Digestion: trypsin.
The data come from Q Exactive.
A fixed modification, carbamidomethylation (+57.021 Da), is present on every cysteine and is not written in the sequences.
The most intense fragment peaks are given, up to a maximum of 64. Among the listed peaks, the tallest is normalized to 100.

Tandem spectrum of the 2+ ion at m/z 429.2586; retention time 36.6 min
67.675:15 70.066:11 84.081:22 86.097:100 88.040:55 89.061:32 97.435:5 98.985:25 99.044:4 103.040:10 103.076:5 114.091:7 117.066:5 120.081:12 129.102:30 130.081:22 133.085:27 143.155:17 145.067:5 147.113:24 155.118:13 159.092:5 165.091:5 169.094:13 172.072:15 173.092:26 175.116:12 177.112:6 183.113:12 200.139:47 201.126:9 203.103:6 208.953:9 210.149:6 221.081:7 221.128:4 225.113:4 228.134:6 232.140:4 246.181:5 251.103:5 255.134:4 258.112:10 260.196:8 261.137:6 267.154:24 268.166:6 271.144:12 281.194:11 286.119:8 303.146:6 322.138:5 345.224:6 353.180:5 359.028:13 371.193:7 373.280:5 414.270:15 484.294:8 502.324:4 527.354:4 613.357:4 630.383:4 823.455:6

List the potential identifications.
NLQELLK, probable

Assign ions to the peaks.
y1 at 147.113, y2 at 260.196, y3 at 373.280, y4 at 502.324, y5 at 630.383, b2 at 228.134, y1-H2O at 129.102, y5-NH3 at 613.357, a2 at 200.139, LQE-H2O internal at 353.180, LQE internal at 371.193, immonium K-NH3 at 84.081, immonium L/I at 86.097

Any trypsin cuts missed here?
No missed sites.

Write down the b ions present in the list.
b2.

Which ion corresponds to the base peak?
The signal at m/z 86.097 is annotated immonium L/I: the immonium ion of leucine or isoleucine.

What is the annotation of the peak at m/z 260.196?
The peak at m/z 260.196 comes from y2, that is, the last 2 residues (LK), charge 1+.